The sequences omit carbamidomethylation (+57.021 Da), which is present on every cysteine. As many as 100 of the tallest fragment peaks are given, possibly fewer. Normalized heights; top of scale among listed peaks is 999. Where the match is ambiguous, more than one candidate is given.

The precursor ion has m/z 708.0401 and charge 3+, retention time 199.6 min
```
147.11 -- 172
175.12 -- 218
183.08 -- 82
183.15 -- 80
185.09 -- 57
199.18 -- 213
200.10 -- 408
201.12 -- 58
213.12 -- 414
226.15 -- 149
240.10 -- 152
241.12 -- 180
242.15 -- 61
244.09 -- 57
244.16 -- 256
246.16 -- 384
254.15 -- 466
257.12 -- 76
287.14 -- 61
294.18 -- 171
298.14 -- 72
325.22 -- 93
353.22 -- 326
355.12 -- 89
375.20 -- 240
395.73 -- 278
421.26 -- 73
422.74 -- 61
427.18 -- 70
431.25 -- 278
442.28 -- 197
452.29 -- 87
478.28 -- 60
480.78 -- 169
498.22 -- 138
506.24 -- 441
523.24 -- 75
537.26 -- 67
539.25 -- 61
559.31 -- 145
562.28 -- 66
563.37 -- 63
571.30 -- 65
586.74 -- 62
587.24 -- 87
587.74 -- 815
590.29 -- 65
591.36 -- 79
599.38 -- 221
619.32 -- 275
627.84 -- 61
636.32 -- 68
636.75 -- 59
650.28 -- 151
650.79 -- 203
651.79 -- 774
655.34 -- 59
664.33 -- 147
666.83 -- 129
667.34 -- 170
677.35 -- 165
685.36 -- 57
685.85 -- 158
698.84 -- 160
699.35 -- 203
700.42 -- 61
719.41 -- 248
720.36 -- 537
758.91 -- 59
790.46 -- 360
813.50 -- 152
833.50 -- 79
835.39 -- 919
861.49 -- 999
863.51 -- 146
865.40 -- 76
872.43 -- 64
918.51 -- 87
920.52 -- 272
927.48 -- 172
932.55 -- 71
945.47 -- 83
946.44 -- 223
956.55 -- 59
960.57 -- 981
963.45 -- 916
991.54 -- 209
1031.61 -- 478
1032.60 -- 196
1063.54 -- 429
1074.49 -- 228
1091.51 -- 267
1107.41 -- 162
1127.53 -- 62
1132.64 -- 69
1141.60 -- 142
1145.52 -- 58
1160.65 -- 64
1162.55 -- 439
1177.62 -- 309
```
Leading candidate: GLLHGLQAAVAQQDTLMEAR
Certainty: almost certain
Intensity explained: 45% | Backbone bonds with an ion: 16 of 19 | Protein: Rho guanine nucleotide exchange factor 2 (ARHGEF2, Q92974) | Measured neutral mass: 2121.098 Da
Fragment matches:
- y1, 175.12
- int(QA), 200.10
- int(LQ), 242.15
- int(QD), 244.09
- y2, 246.16
- int(QQ), 257.12
- y3, 375.20
- b8++, 395.73
- b4, 421.26
- b9-NH3++, 422.74
- b9++, 431.25
- b5, 478.28
- b10++, 480.78
- y4, 506.24
- y9-H2O++, 537.26
- a6, 563.37
- b6, 591.36
- y5, 619.32
- y12++, 666.83
- y12++ iso1, 667.34
- b7, 719.41
- y6, 720.36
- b8, 790.46
- a9, 833.50
- y7, 835.39
- b9, 861.49
- y8-NH3, 946.44
- y8, 963.45
- b11, 1031.61
- y9-NH3, 1074.49
- y9, 1091.51
- y10-NH3, 1145.52
- y10, 1162.55

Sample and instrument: Taxon: Homo sapiens. Sample conditions: strain: K562; treatment: none (nuclear proteome); extract: nuclear extract, FASP digest; method: label-free, SAX fractionation; fraction: SAX pH 8. Fragmentation was done with HCD.